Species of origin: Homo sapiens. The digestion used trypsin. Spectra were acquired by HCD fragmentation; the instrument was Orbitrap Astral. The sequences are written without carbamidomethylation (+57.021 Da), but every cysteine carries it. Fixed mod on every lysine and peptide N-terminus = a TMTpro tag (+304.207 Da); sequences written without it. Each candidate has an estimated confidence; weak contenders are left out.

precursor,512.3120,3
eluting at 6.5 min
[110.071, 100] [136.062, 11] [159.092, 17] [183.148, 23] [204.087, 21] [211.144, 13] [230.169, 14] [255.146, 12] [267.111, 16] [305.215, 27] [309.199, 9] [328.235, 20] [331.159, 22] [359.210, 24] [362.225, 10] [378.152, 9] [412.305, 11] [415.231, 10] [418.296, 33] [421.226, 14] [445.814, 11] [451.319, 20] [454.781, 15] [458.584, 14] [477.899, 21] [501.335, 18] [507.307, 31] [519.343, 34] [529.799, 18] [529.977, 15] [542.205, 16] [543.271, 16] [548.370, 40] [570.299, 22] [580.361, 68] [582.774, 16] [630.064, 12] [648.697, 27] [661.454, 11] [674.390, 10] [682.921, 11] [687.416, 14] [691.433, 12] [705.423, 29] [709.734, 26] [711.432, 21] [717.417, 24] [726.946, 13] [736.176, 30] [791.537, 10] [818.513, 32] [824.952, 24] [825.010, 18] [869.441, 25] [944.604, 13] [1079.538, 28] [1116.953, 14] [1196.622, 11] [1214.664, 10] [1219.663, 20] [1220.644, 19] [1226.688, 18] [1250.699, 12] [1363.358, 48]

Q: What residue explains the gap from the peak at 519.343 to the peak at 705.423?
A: The distance between the peaks is 186.080, which fits the residue mass of tryptophan (W), 186.079.

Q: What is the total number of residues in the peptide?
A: Length: 7 residues.

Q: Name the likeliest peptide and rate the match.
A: LTWLHEK
Confidence: near certain

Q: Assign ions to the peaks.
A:
m/z 110.071: H immonium
m/z 580.361: y2
m/z 519.343: b2
m/z 418.296: b1
m/z 818.513: b4
m/z 705.423: b3
m/z 305.215: cleaved tag
m/z 359.210: y3++
m/z 717.417: y3
m/z 451.319: y1
m/z 501.335: b2-H2O
m/z 159.092: W immonium
m/z 687.416: b3-H2O